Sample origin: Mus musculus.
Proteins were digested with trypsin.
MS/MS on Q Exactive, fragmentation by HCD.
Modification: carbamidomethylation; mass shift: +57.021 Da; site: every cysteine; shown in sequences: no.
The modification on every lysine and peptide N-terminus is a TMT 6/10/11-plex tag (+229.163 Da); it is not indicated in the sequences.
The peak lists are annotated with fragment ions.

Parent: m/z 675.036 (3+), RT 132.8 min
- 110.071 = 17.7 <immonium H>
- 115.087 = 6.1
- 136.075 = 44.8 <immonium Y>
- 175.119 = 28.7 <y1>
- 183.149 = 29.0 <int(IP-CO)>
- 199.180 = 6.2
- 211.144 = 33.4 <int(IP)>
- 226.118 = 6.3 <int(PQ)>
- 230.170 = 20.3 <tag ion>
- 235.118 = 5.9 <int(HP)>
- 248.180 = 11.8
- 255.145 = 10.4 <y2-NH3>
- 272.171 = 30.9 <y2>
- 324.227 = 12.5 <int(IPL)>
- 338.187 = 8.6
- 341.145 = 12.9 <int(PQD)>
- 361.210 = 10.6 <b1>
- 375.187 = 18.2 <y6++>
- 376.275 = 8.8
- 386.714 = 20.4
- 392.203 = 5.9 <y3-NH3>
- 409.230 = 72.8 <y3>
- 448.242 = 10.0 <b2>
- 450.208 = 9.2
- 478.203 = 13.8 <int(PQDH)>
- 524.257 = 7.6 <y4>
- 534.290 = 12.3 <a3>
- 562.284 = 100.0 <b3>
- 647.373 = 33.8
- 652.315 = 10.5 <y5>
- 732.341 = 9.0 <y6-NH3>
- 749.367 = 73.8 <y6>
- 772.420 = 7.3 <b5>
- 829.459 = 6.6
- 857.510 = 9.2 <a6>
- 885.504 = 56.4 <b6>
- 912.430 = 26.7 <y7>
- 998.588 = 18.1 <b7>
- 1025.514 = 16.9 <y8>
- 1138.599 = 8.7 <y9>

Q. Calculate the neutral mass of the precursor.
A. Neutral mass = 3 × (m/z − 1.00728) = 2022.086 Da.

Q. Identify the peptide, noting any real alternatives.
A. MSNIPLLLYPQDHPR, firm, 99%